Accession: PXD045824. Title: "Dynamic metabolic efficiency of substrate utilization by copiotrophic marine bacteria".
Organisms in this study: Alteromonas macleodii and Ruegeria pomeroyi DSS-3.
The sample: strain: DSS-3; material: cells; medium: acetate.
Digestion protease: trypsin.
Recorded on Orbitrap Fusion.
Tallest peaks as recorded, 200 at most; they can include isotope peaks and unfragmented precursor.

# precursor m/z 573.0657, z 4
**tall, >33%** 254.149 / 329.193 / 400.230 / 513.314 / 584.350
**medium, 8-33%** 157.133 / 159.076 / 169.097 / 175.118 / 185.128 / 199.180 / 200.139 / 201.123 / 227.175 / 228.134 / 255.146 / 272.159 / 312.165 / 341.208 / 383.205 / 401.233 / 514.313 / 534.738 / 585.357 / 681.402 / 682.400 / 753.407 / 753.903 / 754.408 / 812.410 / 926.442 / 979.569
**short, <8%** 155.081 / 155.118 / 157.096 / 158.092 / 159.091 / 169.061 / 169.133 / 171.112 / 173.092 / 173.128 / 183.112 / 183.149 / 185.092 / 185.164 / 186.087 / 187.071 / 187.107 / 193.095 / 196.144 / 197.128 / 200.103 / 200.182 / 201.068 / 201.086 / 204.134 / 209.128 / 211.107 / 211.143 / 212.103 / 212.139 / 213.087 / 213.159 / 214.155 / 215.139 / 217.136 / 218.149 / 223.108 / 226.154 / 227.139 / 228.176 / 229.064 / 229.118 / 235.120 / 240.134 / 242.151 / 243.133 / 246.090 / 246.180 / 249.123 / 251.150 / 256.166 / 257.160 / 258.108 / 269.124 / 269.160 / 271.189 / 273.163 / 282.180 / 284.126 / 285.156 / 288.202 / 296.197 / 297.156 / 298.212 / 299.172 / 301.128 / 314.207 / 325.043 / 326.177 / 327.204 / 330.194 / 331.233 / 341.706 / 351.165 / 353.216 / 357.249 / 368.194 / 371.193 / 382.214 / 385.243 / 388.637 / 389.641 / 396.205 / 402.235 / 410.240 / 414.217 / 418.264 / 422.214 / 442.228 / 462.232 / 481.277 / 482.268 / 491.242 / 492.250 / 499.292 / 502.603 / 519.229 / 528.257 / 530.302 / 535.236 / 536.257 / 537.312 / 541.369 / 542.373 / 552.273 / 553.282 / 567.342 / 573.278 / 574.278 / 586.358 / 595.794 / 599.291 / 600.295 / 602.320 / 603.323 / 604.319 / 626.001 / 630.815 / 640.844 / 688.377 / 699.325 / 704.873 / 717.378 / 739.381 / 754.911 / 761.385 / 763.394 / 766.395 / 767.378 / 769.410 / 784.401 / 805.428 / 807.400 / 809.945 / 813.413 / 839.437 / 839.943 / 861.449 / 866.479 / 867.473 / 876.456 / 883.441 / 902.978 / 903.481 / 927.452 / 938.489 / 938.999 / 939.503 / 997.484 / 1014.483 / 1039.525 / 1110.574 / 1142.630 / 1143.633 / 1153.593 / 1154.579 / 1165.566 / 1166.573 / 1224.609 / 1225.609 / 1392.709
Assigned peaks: 175.118 = y1, 329.193 = y3, 400.230 = y4, 513.314 = y5, 257.160 = y5^2, 584.350 = y6, 681.402 = y7, 341.208 = y7^2, 866.479 = y9, 979.569 = y10, 1142.630 = y11, 839.437 = y16^2, 159.076 = b2, 272.159 = b3, 385.243 = b4, 499.292 = b5, 769.410 = b14^2, 158.092 = y1-NH3, 255.146 = y2-NH3, 312.165 = y3-NH3, 383.205 = y4-NH3, 688.377 = y13-NH3^2, 254.149 = b3-H2O, 481.277 = b5-H2O, 357.249 = a4, 155.081 = internal GP, 157.133 = internal AI-CO, 169.097 = internal AP, 173.128 = internal SL-CO, 183.112 = internal SL-H2O, 185.128 = internal AI, 186.087 = internal NA, 199.180 = internal LL-CO, 200.139 = internal LN-CO, 201.123 = internal SL, 227.175 = internal LL, 228.134 = internal LN, 240.134 = internal APA, 242.151 = internal IAG, 251.150 = internal IH, 256.166 = internal AIA, 282.180 = internal PAI, 285.156 = internal LNG, 296.197 = internal SLL-H2O, 299.172 = internal LNA, 301.128 = internal HY, 314.207 = internal SLL, 353.216 = internal APAI, 410.240 = internal PAIAG, 422.214 = internal GNIH, 462.232 = internal YLNA, 528.257 = internal NIHY, 200.182 = internal LL-CO isotope, 228.176 = internal LL isotope, 273.163 = b3 isotope, 330.194 = y3 isotope, 401.233 = y4 isotope, 402.235 = y4 2nd isotope, 514.313 = y5 isotope, 585.357 = y6 isotope, 586.358 = y6 2nd isotope, 682.400 = y7 isotope, 839.943 = y16^2 isotope, 1143.633 = y11 isotope
Interpretation: ASLLNLNGNIHYLNAPAIAGPR 99%
Mods: none
Elemental formula: C102H165N31O29
Precursor error: -2.3 ppm
Matched intensity: 63%
Source protein: Uncharacterized protein (SPO1412a, V5UZ14)
Location: 5-26
Protein's organism: Ruegeria pomeroyi